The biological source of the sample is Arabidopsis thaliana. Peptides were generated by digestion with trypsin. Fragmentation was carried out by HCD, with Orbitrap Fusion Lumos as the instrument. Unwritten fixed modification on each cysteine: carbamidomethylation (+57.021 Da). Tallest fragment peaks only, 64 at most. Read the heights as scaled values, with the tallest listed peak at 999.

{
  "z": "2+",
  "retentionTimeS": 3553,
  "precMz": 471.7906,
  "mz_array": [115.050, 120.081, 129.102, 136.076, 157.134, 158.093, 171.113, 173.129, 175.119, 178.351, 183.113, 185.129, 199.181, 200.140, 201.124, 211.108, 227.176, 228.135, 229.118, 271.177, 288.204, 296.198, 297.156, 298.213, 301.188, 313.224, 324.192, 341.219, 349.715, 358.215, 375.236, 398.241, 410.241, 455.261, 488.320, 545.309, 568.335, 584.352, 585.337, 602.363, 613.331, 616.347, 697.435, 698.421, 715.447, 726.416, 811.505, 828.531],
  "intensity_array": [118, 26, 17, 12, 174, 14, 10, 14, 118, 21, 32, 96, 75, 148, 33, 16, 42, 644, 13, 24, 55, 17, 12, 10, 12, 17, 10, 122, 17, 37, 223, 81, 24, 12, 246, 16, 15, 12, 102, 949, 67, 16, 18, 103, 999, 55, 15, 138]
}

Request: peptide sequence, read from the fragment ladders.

Precursor: m/z 471.7906; charge: 2+; neutral mass: 941.567 Da.

From a start of water plus a proton (19.018), the y ions read from the C-terminal end:
y1 175.119: +156.101 = R
y2 288.204: +113.085 = L/I
y3 375.236: +87.032 = S
y4 488.320: +113.084 = L/I
y5 602.363: +114.043 = N
y6 715.447: +113.084 = L/I
y7 828.531: +113.084 = L/I
What is left from the last y ion to MH+: 114.04 = perhaps N, or G + G

b series | from N-terminus | start H+ (1.007):
b 115.050: +114.043 = perhaps N, or G + G
b 228.135: +113.085 = L/I
b 341.219: +113.084 = L/I
b 455.261: +114.042 = N

These steps get as far as <gap 114.043>LLNLSLR, leaving the gaps open. Any L could be I.

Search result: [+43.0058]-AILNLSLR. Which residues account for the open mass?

114.043: [+43.0058]-A, 114.043 by calculation
Peptide mass: 941.566 Da (calculated).

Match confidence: 85%
Explained peaks: 715.447 y6+, 602.363 y5+, 228.135 b2+, 488.320 y4+, 375.236 y3+, 200.140 a2+, 828.531 y7+, 341.219 b3+, 175.119 y1+, 115.050 b1+, 698.421 y6-NH3+, 585.337 y5-NH3+, 199.181 IL-CO internal, 288.204 y2+, 227.176 IL internal, 201.124 LS internal, 183.113 LS-H2O internal, 271.177 y2-NH3+, 697.435 y6-H2O+, 313.224 a3+, 349.715 y6-NH3++, 811.505 y7-NH3+, 158.093 y1-NH3+, 173.129 LS-CO internal, 455.261 b4+, 584.352 y5-H2O+